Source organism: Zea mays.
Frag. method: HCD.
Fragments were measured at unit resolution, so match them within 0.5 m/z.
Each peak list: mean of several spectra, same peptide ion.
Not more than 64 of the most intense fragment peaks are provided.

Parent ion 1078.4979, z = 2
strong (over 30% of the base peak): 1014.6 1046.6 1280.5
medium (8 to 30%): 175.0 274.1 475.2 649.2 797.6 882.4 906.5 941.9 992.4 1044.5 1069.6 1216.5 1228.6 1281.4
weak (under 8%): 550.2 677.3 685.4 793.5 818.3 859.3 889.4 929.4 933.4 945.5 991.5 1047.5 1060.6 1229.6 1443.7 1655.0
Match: SSVLM(+15.99)DVKPWDDETDM(+15.99)KK
Assignment confidence: 0.90
Could also be: none
Modified residues: oxidation on M5 and oxidation on M16; Calculated monoisotopic mass: 2154.9813 Da; Intensity explained: 31%
Peak labels:
882.4 → y7
1280.5 → y10
941.9 → y15++
991.5 → y16++
175.0 → b2
274.1 → b3
649.2 → b6
945.5 → a9
1069.6 → precursor-H2O++
1281.4 → y10 isotope